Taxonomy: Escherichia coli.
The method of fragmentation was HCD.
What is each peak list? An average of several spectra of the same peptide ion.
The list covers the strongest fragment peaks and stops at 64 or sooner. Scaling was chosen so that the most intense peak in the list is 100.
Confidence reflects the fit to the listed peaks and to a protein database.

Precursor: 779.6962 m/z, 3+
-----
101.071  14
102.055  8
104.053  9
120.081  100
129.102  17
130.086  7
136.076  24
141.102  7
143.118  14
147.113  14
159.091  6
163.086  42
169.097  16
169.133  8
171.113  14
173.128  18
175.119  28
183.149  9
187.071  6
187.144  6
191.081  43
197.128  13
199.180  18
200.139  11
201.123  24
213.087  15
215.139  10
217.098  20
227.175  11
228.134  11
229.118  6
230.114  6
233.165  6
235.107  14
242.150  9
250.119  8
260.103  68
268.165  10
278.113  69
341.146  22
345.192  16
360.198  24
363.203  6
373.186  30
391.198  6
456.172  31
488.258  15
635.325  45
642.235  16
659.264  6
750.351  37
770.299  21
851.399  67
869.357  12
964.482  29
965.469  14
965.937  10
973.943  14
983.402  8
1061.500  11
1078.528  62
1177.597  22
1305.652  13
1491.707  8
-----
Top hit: [+43.0058]-FSLPDQDGEQVNLTDFQGQR
Probability: 99%
Elemental formula: C99H149N29O37 | Calculated monoisotopic mass: 2336.0669 Da | From protein: Peroxiredoxin Bcp (bcp, P0AE52) | Protein's organism: Escherichia coli
Annotated peaks:
175.119	y1
360.198	y3
635.325	y5
750.351	y6
851.399	y7
964.482	y8
1078.528	y9
1177.597	y10
1305.652	y11
1491.707	y13
973.943	y17 2+
191.081	b1
278.113	b2
391.198	b3
1061.500	y9-NH3
260.103	b2-H2O
373.186	b3-H2O
163.086	a1
250.119	a2
363.203	a3
173.128	int(SL-CO)
187.071	int(GE)
187.144	int(LT-CO)
197.128	int(LT-H2O)
200.139	int(QV-CO)
201.123	int(SL)
213.087	int(PD)
215.139	int(LT)
228.134	int(QV)
341.146	int(PDQ)
456.172	int(PDQD)
642.235	int(PDQDGE)
101.071	imm. Q
102.055	imm. E
120.081	imm. F